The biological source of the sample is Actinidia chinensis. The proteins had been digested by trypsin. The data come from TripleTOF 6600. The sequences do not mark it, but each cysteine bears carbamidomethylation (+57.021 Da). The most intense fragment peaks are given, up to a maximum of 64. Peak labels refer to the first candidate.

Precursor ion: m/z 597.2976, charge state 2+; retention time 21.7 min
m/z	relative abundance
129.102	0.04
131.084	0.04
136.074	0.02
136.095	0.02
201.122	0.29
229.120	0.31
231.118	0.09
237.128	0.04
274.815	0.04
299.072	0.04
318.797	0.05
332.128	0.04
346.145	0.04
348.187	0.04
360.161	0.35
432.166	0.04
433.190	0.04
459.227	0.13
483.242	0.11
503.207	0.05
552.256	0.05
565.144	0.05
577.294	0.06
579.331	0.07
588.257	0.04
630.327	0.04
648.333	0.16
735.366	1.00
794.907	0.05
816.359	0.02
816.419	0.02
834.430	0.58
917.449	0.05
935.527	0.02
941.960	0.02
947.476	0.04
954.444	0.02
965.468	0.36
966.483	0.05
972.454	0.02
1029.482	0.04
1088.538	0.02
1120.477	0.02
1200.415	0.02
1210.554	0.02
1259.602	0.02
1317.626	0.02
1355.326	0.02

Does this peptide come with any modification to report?
No, nothing to report.

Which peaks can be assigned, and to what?
348.187	y4
577.294	y6
648.333	y7
735.366	y8
834.430	y9
965.468	y10
483.242	y10²⁺
229.120	b2
360.161	b3
459.227	b4
129.102	y1-H2O
630.327	y7-H2O
816.419	y9-H2O
947.476	y10-H2O
972.454	b10-H2O
1029.482	b11-H2O
201.122	a2
231.118	internal MV

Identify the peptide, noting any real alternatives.
DLMVSAQTGSGK
Estimated confidence: 0.99
Next best: none